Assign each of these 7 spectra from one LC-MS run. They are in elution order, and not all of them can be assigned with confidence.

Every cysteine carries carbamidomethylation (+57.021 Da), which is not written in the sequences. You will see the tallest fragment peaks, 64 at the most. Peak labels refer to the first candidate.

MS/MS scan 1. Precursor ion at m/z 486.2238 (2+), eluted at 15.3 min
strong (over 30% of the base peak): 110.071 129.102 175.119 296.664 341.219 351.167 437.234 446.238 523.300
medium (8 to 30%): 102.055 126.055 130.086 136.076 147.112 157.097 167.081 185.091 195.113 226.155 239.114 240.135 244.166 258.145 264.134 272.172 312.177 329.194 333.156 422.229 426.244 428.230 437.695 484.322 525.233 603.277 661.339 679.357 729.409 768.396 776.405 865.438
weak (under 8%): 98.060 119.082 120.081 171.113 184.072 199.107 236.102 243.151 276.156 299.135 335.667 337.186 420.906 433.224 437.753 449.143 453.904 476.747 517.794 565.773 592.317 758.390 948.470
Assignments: y1 +R 175.119; y3 +PG 329.194; y4 +P 426.244; y5 +P 523.300; y8^2+ +PSS(ph) 437.695; b2 +PP 195.113; b4 +SS(ph) 449.143; y6-98 592.317; y6-98^2+ 296.664; y7-98 679.357; y8-98 776.405; b3-18 264.134; b4-98 351.167; precursor-98^2+ 437.234
First choice: PPSS(ph)PPPGR
Confidence: likely
Alternative assignments: PPS(ph)SPPPGR (unlikely)
Positional isomers that this scan does not fully resolve.
Protein match: Serine/threonine-protein kinase 32C (Stk32c, Q8QZV4)

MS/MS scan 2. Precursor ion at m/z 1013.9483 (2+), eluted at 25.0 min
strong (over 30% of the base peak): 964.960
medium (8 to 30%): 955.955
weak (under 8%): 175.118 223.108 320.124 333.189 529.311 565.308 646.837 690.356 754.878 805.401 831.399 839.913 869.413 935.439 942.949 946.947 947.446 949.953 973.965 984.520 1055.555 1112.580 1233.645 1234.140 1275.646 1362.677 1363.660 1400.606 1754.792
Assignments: y1 +R 175.118; y3 +SA 333.189; y5 +PV 529.311; y11^2+ 565.308; y12^2+ +Y 646.837; y13^2+ +S 690.356; y14^2+ +E 754.878; y15^2+ +T 805.401; y9-17 984.520; y10-17 1055.555; y11-17 1112.580; y12-17 1275.646; y13-17 1362.677; y16-98^2+ 839.913; b3-98 320.124; b13-98 1400.606; b17-98 1754.792; a2 223.108; precursor-98^2+ 964.960
First choice: SYS(ph)TESYGASQTRPVSAR
Confidence: probable
Alternative assignments: -
Mass error: +1.3 ppm; Bond coverage: 8 of 17; Protein match: Leucine-rich repeat-containing protein 7 (Lrrc7, Q80TE7); Stretches of unproven order: S1-S3, G8-R13, P14-V15, S16-A17

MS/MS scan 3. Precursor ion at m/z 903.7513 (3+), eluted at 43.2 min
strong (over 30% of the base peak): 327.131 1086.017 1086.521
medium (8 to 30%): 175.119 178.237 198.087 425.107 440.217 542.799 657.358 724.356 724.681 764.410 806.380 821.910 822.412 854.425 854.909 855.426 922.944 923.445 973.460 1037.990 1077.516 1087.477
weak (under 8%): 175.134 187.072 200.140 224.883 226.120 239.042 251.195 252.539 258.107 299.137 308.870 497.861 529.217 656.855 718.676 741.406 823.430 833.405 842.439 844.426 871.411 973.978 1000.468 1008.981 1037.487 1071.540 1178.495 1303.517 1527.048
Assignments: y1 +R 175.119; y11^2+ 542.799; y13^2+ +ID 656.855; y16^2+ +TND 821.910; y18^2+ +SD 922.944; y19^2+ +T 973.460; y20^2+ +A 1008.981; y21^2+ +G 1037.487; y22^2+ +P 1086.017; b2 +S(ph)A 239.042; b4 +GE 425.107; y20-17^2+ 1000.468; y22-17^2+ 1077.516; b3-98 198.087; b4-98 327.131; b5-98 440.217; int. PGA 226.120; int. AGE 258.107; y13^2+ M+1 657.358; y16^2+ M+1 822.412; y18^2+ M+1 923.445; y21^2+ M+1 1037.990; y22^2+ M+1 1086.521
First choice: S(ph)AGELPGATSDTNDIDTTAASRPGPAR as its M+1 isotope
Confidence: probable
Alternative assignments: -
Bond coverage: 11 of 26; Protein match: SH2B adapter protein 3 (Sh2b3, O09039); Stretches of unproven order: S1-A2, G3-E4, S10-D11, T12-D14, I15-D16, T17-A26

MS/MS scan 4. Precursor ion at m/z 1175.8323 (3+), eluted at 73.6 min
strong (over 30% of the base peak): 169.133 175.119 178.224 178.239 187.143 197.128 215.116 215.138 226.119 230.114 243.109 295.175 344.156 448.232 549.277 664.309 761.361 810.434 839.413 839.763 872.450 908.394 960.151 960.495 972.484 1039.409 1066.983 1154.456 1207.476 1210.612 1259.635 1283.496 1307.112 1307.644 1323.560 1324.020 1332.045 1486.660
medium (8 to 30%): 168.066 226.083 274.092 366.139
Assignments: y1 +R 175.119; y3 +SW 448.232; y4 +T 549.277; y5 +D 664.309; y8 +MED 1039.409; y9 +D 1154.456; y10 +E 1283.496; b2 +IT 215.138; b2-18 197.128; b17-98^2+ 872.450; a2 187.143; int. TQN 344.156
First choice: ITQNPVIN(deam)GNVT(ph)LSDGHSNAEEDMEDDTSWR
Confidence: unlikely
Alternative assignments: ITQNPVINGNVTLSDGHS(ph)NAEEDMEDDTSWR as its M+1 isotope (unlikely); ITQN(deam)PVINGNVT(ph)LSDGHSNAEEDMEDDTSWR (unlikely); ITQNPVINGNVTLS(ph)DGHSNAEEDMEDDTSWR as its M+1 isotope (unlikely)

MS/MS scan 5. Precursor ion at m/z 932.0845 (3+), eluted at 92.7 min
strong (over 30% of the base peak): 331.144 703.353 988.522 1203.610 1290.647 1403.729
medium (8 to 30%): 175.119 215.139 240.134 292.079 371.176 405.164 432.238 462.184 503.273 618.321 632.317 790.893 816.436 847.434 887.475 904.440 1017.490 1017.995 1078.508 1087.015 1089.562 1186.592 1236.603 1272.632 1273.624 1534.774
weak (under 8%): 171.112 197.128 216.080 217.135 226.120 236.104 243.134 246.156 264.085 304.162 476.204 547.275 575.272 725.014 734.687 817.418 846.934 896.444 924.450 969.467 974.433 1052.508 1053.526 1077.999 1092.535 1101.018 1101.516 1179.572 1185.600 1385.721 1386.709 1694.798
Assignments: y1 +R 175.119; y2 +A 246.156; y12 1185.600; y13 +S 1272.632; y16^2+ +RHQ 847.434; b2 +TL 215.139; y18-17^2+ 969.467; b2-18 197.128; b7-98^2+ 371.176
First choice: TLERDS(ph)GCTRHQSVQTEDGPGGVAR as its M+1 isotope
Confidence: unlikely
Alternative assignments: T(ph)LERDSGCTRHQSVQTEDGPGGVAR as its M+1 isotope (unlikely); TLERDSGCT(ph)RHQSVQTEDGPGGVAR as its M+1 isotope (unlikely)
Positional isomers that this scan does not fully resolve.

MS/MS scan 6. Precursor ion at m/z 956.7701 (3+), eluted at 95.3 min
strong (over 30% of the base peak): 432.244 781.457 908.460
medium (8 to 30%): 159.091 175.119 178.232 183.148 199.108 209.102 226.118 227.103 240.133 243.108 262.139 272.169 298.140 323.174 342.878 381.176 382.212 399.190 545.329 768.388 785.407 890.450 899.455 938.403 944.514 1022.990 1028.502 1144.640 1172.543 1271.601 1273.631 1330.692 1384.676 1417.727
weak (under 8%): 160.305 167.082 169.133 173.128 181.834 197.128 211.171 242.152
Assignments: y2 +DK 262.139; y4 +GL 432.244; y5 +L 545.329; y7 +HV 781.457; y8 +Y 944.514; y10 +SL 1144.640; y12 +GE 1330.692; y13 +S 1417.727
First choice: M(ox)ADQRQRS(ph)LS(ph)TSGESLYHVLGLDK as its M+1 isotope
Confidence: unlikely
Alternative assignments: M(ox)ADQRQRS(ph)LSTS(ph)GESLYHVLGLDK as its M+1 isotope (unlikely); M(ox)ADQRQRSLS(ph)TS(ph)GESLYHVLGLDK as its M+1 isotope (unlikely); M(ox)ADQRQRSLST(ph)S(ph)GESLYHVLGLDK as its M+1 isotope (unlikely)
Positional isomers that this scan does not fully resolve.

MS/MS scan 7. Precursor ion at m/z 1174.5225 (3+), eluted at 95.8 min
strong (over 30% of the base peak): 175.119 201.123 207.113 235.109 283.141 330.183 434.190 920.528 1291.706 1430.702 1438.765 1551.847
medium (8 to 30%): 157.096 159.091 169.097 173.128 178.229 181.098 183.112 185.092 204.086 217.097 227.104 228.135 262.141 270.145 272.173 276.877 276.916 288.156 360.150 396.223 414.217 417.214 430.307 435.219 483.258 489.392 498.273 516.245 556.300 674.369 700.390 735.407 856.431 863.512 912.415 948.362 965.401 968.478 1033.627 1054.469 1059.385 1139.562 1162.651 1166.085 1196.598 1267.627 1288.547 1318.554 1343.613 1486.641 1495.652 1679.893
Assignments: y1 +R 175.119; y7 735.407; y8 +K 863.512; y9 +G 920.528; y10 +L 1033.627; y11 +E 1162.651; y12 +E 1291.706; y13 +F 1438.765; y14 +L 1551.847; y15 +Q 1679.893
First choice: M(ox)AS(ph)T(ph)TTCTRFTDEYQLFEELGKGAFSVVR as its M+1 isotope
Confidence: unlikely
Alternative assignments: M(ox)AS(ph)TTT(ph)CTRFTDEYQLFEELGKGAFSVVR as its M+1 isotope (unlikely); M(ox)AS(ph)TT(ph)TCTRFTDEYQLFEELGKGAFSVVR as its M+1 isotope (unlikely); M(ox)AS(ph)TTTCTRFT(ph)DEYQLFEELGKGAFSVVR as its M+1 isotope (unlikely)
Positional isomers that this scan does not fully resolve.

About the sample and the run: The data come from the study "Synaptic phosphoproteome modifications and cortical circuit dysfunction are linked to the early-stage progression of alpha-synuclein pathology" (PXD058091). Source organism: Mus musculus. Conditions of this sample: strain: C57; material: sensorimotor cortex homogenate; treatment: monomeric alpha-synuclein (control); time: 3 months post-injection; extract: phosphopeptide enrichment (PolyMAC). Protein cleavage by trypsin. Data were collected with HCD fragmentation on Orbitrap Fusion Lumos.